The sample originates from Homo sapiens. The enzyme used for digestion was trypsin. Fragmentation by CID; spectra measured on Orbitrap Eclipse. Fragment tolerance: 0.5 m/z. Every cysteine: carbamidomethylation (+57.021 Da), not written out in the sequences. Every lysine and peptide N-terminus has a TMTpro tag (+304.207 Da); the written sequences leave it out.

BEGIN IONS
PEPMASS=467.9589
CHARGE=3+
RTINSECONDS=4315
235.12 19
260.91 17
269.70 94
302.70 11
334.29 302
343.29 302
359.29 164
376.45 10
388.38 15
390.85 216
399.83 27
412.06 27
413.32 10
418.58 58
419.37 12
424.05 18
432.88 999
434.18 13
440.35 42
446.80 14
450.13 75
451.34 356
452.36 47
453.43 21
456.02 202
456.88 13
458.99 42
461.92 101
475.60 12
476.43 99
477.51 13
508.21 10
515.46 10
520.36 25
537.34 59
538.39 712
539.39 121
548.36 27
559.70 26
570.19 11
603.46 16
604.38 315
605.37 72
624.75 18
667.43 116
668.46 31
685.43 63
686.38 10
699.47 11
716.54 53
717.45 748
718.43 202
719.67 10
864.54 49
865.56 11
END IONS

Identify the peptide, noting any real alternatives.
- IGELFSK	secure

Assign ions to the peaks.
269.70 y2++; 343.29 y3++; 359.29 b4++; 390.85 y4-H2O++; 399.83 y4++; 432.88 b5++; 451.34 y1+; 452.36 y1+ M+1; 461.92 precursor-H2O+++; 476.43 b6++; 520.36 y2-H2O+; 538.39 y2+; 539.39 y2+ M+1; 604.38 b3+; 605.37 b3+ M+1; 667.43 y3-H2O+; 685.43 y3+; 686.38 y3+ M+1; 717.45 b4+; 718.43 b4+ M+1; 864.54 b5+; 865.56 b5+ M+1

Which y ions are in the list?
y1, y2, y3 and y4.

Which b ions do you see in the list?
b3, b4, b5 and b6.

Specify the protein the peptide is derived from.
DNA-dependent protein kinase catalytic subunit (PRKDC, P78527), residues 149 to 155.

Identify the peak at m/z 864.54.
For m/z 864.54, the assignment is b5+: the first 5 residues (IGELF), charge 1+.